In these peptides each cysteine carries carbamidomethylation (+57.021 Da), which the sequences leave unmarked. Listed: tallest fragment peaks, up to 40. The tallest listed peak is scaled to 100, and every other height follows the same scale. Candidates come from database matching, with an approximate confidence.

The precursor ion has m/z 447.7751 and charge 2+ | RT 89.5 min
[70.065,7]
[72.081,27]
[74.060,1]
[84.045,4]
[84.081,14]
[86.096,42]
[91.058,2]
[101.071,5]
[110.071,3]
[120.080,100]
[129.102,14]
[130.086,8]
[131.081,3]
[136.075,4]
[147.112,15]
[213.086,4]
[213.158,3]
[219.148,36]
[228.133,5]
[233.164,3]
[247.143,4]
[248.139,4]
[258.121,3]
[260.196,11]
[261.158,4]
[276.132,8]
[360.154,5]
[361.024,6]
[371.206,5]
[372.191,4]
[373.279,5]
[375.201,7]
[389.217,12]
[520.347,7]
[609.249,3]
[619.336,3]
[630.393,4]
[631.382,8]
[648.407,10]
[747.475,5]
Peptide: FVQFLLK 0.99
Elemental formula: C46H71N9O9
Calculated monoisotopic mass: 893.5375 Da
Precursor error: -2.0 ppm
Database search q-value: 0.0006
Neutral mass: 893.536 Da
Peak assignments:
mz,ion
147.11,y1
260.20,y2
373.28,y3
520.35,y4
648.41,y5
747.48,y6
247.14,b2
375.20,b3
129.10,y1-H2O
130.09,y1-NH3
631.38,y5-NH3
219.15,a2
228.13,internal VQ
233.16,internal FL-CO
248.14,internal QF-CO
261.16,internal FL
276.13,internal QF
389.22,internal QFL
72.08,Imm-V
84.05,Imm-Q-NH3
84.08,Imm-K-NH3
86.10,Imm-L/I
101.07,Imm-Q
120.08,Imm-F

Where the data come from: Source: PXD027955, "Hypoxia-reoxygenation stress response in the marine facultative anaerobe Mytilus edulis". Source organism: Mytilus edulis. Recorded for this sample: material: digestive gland mitochondria; extract: phosphoprotein enrichment; treatment: normoxic control. Digestion enzyme: trypsin. Run on Q Exactive.